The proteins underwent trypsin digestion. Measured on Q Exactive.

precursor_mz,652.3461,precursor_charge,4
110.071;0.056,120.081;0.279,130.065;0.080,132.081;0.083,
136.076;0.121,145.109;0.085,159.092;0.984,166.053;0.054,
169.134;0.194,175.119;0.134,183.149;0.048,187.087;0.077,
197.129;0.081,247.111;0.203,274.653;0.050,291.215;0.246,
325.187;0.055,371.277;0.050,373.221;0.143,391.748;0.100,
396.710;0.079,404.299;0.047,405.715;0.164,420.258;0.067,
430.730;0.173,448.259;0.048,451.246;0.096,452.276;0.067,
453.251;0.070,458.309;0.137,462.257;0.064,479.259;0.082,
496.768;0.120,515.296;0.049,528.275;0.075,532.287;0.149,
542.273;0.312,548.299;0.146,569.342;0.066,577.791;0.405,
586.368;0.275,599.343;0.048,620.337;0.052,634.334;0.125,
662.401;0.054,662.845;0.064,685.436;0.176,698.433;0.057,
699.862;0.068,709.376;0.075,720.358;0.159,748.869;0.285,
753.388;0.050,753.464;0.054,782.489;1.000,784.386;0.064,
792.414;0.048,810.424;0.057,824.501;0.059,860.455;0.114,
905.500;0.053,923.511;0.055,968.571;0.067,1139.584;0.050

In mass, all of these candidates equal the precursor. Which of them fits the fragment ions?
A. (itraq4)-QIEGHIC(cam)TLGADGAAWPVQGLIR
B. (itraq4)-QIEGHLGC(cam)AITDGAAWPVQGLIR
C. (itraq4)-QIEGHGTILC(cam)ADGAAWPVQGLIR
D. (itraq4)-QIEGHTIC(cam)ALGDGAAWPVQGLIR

Best fit: D
b and y ions with a match: 14 for A, 13 for B, 13 for C and 20 for D.

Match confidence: confident, 99%
What each peak is: {"y1": 175.119, "y4": 458.309, "y5": 586.368, "y6": 685.436, "y7": 782.489, "y7++": 391.748, "y8": 968.571, "b3": 515.296, "b5": 709.376, "b6": 810.424, "b6++": 405.715, "b7": 923.511, "b7++": 462.257, "b8++": 542.273, "b9++": 577.791, "b10++": 634.334, "b11++": 662.845, "b12++": 720.358, "b13++": 748.869, "b14++": 784.386, "y5-NH3": 569.342, "b6-H2O": 792.414, "b6-H2O++": 396.710, "b7-H2O": 905.500, "b7-H2O++": 453.251, "internal PV-CO": 169.134, "internal PV": 197.129, "internal PVQ": 325.187, "Imm-H": 110.071, "Imm-W": 159.092, "whole tag": 145.109}